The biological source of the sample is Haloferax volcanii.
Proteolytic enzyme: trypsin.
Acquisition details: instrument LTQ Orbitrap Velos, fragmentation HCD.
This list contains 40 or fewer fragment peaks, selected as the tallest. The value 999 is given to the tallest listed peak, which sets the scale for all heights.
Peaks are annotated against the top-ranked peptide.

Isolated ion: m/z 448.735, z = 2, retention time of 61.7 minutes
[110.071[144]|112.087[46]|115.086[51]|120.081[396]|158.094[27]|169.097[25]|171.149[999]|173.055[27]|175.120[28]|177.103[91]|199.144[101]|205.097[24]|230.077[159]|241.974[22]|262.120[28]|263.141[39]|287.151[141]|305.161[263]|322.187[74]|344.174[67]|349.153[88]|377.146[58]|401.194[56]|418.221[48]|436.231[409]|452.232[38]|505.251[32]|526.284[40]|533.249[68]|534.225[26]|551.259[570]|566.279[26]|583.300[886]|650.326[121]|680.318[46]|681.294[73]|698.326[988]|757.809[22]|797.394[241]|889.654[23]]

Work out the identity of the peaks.
322.19: y2, 583.30: y5, 698.33: y6, 797.39: y7, 199.14: b2, 305.16: y2-NH3, 452.23: y3-NH3, 680.32: y6-H2O, 681.29: y6-NH3, 171.15: a2, 173.06: int. DG, 177.10: int. GF-CO, 205.10: int. GF, 230.08: int. DGG, 262.12: int. GGF, 377.15: int. DGGF, 418.22: int. GGFR, 112.09: immonium R-NH3, 120.08: immonium F

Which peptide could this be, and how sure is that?
VVDGGFRF, 99%

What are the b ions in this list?
b2.

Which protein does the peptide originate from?
Translation initiation factor eIF-2B (FQA18_04565, A0A6C0UW22), residues 230 to 237; it is shared, with other genes numbering 1.

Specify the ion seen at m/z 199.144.
The annotation at m/z 199.144 is b2, which stands for the first 2 residues (VV), charge 1+.

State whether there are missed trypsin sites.
The missed-cleavage count is 1, with no cut after R7.